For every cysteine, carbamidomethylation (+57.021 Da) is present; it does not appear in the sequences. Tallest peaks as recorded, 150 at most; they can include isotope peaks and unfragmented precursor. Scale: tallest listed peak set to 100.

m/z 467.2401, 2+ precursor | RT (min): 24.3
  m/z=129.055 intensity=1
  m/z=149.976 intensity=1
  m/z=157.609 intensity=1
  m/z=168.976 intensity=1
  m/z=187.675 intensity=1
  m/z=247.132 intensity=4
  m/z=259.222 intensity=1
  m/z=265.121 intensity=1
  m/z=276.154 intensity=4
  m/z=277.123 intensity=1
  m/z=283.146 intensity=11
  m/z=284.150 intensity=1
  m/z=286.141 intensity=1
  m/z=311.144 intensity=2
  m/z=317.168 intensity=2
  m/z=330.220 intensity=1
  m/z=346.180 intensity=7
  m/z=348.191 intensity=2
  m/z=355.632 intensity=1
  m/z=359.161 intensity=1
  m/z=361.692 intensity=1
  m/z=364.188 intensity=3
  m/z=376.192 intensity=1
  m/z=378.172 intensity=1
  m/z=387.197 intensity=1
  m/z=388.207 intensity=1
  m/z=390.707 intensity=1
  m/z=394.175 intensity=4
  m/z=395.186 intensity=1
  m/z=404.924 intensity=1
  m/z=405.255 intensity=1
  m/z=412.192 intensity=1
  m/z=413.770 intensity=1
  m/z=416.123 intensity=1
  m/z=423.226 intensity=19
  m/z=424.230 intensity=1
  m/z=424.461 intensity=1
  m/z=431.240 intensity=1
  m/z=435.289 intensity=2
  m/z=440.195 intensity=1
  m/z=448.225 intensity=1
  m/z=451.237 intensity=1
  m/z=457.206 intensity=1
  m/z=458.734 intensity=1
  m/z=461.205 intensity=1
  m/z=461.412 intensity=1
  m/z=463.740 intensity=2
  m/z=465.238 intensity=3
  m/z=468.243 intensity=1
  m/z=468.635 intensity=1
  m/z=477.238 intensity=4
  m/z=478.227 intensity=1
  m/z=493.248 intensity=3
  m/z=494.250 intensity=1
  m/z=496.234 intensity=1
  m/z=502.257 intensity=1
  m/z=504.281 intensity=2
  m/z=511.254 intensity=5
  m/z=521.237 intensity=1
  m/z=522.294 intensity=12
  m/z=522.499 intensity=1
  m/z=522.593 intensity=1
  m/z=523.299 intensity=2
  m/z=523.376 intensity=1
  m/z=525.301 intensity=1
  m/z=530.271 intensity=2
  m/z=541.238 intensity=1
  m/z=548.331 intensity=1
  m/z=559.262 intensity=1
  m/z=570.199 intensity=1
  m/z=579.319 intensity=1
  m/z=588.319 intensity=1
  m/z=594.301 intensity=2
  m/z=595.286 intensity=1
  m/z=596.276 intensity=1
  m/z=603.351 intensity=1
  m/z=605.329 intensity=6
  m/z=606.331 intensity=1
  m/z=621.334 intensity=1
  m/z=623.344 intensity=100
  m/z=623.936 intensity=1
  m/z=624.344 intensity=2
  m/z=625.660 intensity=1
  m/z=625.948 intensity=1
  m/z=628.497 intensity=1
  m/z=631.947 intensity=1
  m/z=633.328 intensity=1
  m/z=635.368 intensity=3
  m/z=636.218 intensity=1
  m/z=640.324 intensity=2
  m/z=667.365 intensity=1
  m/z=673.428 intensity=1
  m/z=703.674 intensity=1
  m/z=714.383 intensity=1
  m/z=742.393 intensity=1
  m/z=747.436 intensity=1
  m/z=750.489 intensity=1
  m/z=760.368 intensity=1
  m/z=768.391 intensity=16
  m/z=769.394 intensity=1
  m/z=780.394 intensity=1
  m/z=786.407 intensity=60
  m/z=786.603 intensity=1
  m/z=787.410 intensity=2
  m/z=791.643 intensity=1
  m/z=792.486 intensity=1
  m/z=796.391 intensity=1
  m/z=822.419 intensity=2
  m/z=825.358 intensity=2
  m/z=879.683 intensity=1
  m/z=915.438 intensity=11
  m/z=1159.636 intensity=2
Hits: {"FYTVFEK": "99%"}
Modifications: none; Formula: C47H64N8O12; Share of listed intensity explained: 76%; Protein match: NADH dehydrogenase [ubiquinone] 1 alpha subcomplex subunit 12 (AM587_10006796, W2LRD3); Position in protein: 34-40; Taxon: Phytophthora nicotianae; Precursor neutral mass: 932.466 Da; Peptide ends: one end was not made by the enzyme
Identified fragments: 623.344 y5+, 786.407 y6+, 423.226 y3+, 768.391 y6-H2O+, 522.294 y4+, 283.146 a2+, 346.180 internal YTV-H2O, 605.329 y5-H2O+, 511.254 b4+, 276.154 y2+, 394.175 b3-H2O+, 477.238 internal TVFE, 364.188 internal YTV, 493.248 b4-H2O+, 787.410 y6+ 13C, 624.344 y5+ 13C, 523.299 y4+ 13C, 348.191 internal TVF, 640.324 b5-H2O+, 311.144 b2+, 504.281 y4-H2O+, 769.394 y6-H2O+ 13C, 265.121 internal YT, 424.230 y3+ 13C, 494.250 b4-H2O+ 13C, 412.192 b3+, 284.150 a2+ 13C, 458.734 precursor-NH3++, 606.331 y5-H2O+ 13C

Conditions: Sample organism: Phytophthora nicotianae. Sample details: material: zoospore flagella membrane fraction; time: zoospore stage; medium: V8 liquid medium, then 2% water agar for 7 days, zoospores released in water; extract: membrane-enriched (Mem-PER), SDS-PAGE gel band in-gel tryptic digest. Proteolytic enzyme: trypsin. Acquisition was done on timsTOF Pro.